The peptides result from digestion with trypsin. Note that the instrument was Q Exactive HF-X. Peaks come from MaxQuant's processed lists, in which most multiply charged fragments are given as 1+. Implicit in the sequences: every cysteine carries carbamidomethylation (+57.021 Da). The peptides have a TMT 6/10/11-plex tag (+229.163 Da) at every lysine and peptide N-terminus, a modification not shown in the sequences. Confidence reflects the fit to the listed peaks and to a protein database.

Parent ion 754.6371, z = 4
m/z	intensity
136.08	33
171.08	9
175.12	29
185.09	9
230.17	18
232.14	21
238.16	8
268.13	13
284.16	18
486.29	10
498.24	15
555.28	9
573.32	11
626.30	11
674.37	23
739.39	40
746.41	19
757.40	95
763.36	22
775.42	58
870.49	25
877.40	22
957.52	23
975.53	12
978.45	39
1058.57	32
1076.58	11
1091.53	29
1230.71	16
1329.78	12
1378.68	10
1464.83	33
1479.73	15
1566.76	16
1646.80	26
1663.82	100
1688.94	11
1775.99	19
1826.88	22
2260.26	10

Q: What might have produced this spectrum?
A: QQSTTLSTLYPSTSSLLTNHQHEGR - confident, 99%

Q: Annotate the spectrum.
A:
y1 +R 175.12
y2 +G 232.14
y4 +HE 498.24
y5 +Q 626.30
y6 +H 763.36
y7 +N 877.40
y8 +T 978.45
y9 +L 1091.53
y12 +SSL 1378.68
y13 +T 1479.73
y14 +S 1566.76
y15 +P 1663.82
y15 3+ 555.28
y16 +Y 1826.88
b2 +QQ 486.29
b3 +S 573.32
b4 +T 674.37
b5 +T 775.42
b7 +LS 975.53
b8 +T 1076.58
y15-NH3 1646.80
b5-H2O 757.40
b6-H2O 870.49
b7-H2O 957.52
b8-H2O 1058.57
internal PS 185.09
imm. Y 136.08
intact tag 230.17